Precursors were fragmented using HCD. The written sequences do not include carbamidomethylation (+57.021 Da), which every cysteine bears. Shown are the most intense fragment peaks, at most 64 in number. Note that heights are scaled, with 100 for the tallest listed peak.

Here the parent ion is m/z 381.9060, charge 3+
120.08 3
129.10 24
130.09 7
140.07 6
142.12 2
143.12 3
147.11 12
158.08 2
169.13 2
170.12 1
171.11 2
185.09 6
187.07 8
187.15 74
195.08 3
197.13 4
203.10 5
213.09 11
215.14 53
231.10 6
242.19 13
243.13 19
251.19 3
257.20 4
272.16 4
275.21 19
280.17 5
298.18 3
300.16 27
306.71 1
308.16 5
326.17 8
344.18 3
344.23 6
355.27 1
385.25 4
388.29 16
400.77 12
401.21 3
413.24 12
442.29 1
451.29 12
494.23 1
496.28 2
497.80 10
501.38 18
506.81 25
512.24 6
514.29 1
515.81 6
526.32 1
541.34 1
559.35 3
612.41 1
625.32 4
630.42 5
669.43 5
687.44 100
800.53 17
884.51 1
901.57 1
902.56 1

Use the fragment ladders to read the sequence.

Given a precursor m/z of 381.9060 and a charge of 3+, the neutral mass equals 1142.696 Da.

y-ion series, C-terminus onward, starting at 19.018 (water plus a proton):
y1 147.11: +128.09 = K
y2 275.21: +128.10 = K
y3 388.29: +113.08 = L/I
y4 501.38: +113.09 = L/I
y5 630.42: +129.04 = E
y6 687.44: +57.02 = G
y7 800.53: +113.09 = L/I
y8 901.57: +101.04 = T
Gap between the last y ion and the whole peptide (MH+): 242.13 = possibly E + L/I, or K + N

Reading the b ions from the N-terminus, with a proton (1.007) as the start:
b2 243.13: +242.12 = possibly E + L/I, or K + N
b3 344.18: +101.05 = T
b5 514.29: +170.11 = possibly A + V, or G + L/I

Together the steps give [242.12]TLGELLKK, with each open stretch written as its mass. Leu and Ile weigh the same, so both are written L.

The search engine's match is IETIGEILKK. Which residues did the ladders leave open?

242.12 Da is IE, whose residues add up to 242.127.
Its calculated mass is 1142.691 Da, and the precursor gives 1142.696.

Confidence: 99%
Ion assignments:
129.10 y1-H2O
130.09 y1-NH3
143.12 int IG-CO
147.11 y1
171.11 int IG
187.07 int GE
203.10 int ET-CO
213.09 int ET-H2O
215.14 a2
231.10 int ET
242.19 int LK
243.13 b2
251.19 y4 2+
257.20 y2-H2O
272.16 int TIG
275.21 y2
300.16 int IGE
306.71 y5-H2O 2+
326.17 b3-H2O
344.18 b3
344.23 y6 2+
355.27 int ILK
388.29 y3
400.77 y7 2+
401.21 int ETIG
413.24 int IGEI
442.29 y8-H2O 2+
451.29 y8 2+
496.28 b5-H2O
501.38 y4
506.81 y9-H2O 2+
514.29 b5
515.81 y9 2+
612.41 y5-H2O
625.32 b6-H2O
630.42 y5
669.43 y6-H2O
687.44 y6
800.53 y7
901.57 y8